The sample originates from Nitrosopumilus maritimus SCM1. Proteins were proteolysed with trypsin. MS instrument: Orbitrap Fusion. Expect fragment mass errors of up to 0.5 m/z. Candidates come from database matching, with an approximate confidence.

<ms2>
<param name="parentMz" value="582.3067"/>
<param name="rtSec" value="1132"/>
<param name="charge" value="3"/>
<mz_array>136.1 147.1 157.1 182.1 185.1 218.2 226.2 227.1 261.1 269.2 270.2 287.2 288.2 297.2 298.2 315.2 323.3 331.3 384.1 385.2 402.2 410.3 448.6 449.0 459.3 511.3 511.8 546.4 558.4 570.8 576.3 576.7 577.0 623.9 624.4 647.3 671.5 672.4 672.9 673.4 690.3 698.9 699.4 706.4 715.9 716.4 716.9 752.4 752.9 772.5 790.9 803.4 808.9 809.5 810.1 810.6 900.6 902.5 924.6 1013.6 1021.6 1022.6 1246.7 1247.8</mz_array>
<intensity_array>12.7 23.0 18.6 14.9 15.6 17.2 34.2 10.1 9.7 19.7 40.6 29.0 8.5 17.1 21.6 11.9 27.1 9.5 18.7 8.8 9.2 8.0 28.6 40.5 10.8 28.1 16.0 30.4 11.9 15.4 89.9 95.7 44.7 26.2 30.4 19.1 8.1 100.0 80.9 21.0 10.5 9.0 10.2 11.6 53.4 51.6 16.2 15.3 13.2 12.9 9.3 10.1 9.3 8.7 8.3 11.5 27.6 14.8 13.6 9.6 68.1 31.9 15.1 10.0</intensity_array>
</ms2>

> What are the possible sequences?
1. QWSPPKPNYTSGALAK: 99%

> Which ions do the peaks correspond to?
672.4 = y(13)^2 or b(12)^2 | 576.7 = p-H2O^3 | 1021.6 = y(10) | 715.9 = y(14)^2 | 449.0 = y(13)^3 | 1022.6 = y(10)+i | 546.4 = y(6) | 287.2 = a(2) | 511.3 = y(10)^2 | 623.9 = y(12)^2 | 147.1 = y(1) | 298.2 = b(2)-NH3 | 647.3 = y(7) | 218.2 = y(2) | 297.2 = b(2)-H2O | 1246.7 = y(12) | 924.6 = y(9) | 136.1 = Imm-Y | 315.2 = b(2) | 706.4 = b(6)-H2O | 810.6 = y(8) | 459.3 = y(5) | 803.4 = b(7)-H2O | 1247.8 = y(12)+i | 331.3 = y(3) | 808.9 = y(15)^2 | 790.9 = b(15)-H2O^2 | 402.2 = y(4) or b(3) | 698.9 = b(13)-H2O^2

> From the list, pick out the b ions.
b2.